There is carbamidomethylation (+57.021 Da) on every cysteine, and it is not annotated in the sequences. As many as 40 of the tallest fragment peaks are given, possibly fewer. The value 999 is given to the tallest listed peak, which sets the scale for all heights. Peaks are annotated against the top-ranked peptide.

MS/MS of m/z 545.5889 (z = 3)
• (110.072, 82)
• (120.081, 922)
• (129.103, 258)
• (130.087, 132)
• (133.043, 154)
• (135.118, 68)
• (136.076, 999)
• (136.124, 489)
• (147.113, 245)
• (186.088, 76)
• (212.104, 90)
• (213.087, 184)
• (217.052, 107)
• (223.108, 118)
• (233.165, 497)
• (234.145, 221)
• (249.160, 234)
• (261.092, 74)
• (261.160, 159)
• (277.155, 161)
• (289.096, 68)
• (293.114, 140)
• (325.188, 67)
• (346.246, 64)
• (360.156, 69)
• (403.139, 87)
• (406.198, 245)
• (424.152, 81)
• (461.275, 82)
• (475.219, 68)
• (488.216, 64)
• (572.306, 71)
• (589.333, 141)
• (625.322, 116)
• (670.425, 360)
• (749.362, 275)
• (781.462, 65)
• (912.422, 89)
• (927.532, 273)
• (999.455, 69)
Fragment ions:
129.103	y1-H2O
130.087	y1-NH3
133.043	C(cam) immonium
136.076	Y immonium
147.113	y1
234.145	y2
249.160	a2
277.155	b2
360.156	internal-EMV
403.139	internal-CQN
406.198	b3
424.152	internal-YEM
461.275	y4
572.306	y5-NH3
589.333	y5
749.362	y6
912.422	y7
999.455	y8
Ranking:
  LYEMVSYCQNISK (confident, 99%)
Molecular formula: C71H111N17O23S2; Monoisotopic mass: 1633.7480 Da; Precursor error: -1.9 ppm; Bonds covered: 9 of 12; Protein match: ATP-dependent DNA helicase Q1 (RECQL, P46063); Residues: 440-452; Species: Homo sapiens; Stretches of unproven order: L1-Y2, M4-V5, N10-I11

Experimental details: The sample originates from Homo sapiens. The sample: strain: HEK293T; material: cells; method: Q Exactive, data-dependent MS/MS. The digesting enzyme was trypsin. Fragment ions were generated by HCD.